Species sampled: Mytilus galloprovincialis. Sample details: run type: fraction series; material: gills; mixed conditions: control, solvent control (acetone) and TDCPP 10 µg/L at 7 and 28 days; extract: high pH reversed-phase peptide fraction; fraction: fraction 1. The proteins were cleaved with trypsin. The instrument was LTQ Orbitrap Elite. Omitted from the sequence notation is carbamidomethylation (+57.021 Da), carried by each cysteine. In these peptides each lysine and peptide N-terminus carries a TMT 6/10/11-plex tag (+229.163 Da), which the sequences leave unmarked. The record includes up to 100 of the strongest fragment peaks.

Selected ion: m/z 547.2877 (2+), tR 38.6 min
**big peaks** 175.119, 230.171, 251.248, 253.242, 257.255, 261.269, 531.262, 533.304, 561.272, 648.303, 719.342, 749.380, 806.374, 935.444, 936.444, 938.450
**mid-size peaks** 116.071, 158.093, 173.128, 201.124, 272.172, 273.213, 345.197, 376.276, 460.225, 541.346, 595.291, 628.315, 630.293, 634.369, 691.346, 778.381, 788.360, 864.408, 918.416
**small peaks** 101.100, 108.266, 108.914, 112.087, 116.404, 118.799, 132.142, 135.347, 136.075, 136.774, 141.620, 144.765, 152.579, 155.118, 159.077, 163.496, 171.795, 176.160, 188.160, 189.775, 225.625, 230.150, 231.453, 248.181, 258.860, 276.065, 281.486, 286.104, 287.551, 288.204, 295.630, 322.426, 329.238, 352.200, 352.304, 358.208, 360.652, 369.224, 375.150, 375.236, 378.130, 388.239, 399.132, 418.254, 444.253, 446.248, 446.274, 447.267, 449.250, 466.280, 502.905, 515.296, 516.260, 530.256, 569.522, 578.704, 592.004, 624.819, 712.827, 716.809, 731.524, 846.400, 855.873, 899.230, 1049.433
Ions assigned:
175.119 y1 +R
288.204 y2 +I
375.236 y3 +S
446.274 y4 +A
533.304 y5 +S
749.380 y7 +TD
345.197 b1 +D
446.248 b2 +T
561.272 b3 +D
648.303 b4 +S
719.342 b5 +A
806.374 b6 +S
158.093 y1-NH3
358.208 y3-NH3
515.296 y5-H2O
630.293 b4-H2O
788.360 b6-H2O
418.254 a2
691.346 a5
778.381 a6
375.150 TDSA internal
112.087 imm. R-NH3
230.171 tag ion
Plausible peptides:
  DTDSASIR	0.99
Mods: only the fixed ones; Theoretical neutral mass: 1092.5614 Da; Precursor error: -0.5 ppm; Cleavages seen: 7 of 7; From protein: Heparan sulfate proteoglycan 2 (Perlecan) (MGAL_10B082162, A0A8B6H9R0); Position in protein: 1758-1765